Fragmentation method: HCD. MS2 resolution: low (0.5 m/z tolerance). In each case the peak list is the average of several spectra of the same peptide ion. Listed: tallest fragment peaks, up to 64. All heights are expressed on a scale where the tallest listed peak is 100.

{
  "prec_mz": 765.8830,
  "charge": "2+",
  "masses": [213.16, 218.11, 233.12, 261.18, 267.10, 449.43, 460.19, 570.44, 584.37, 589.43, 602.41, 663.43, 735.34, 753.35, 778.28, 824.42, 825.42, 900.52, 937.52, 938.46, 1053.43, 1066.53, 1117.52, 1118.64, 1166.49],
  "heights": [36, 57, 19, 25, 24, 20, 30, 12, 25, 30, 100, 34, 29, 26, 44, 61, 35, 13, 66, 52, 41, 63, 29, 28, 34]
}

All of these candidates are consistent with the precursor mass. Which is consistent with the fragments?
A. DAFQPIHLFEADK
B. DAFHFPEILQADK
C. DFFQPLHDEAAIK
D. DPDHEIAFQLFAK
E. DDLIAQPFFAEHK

D, that is, DPDHEIAFQLFAK. The b and y ions that match come to 0 for A, 0 for B, 0 for C, 10 for D and 4 for E.

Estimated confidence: 99%
What each peak is: 218.11 y(2), 753.35 y(6), 824.42 y(7), 937.52 y(8), 1066.53 y(9), 602.41 y(10)++, 213.16 b(2), 778.28 b(7), 1053.43 b(9), 1166.49 b(10), 460.19 y(4)-H2O, 735.34 y(6)-H2O, 825.42 y(7) isotope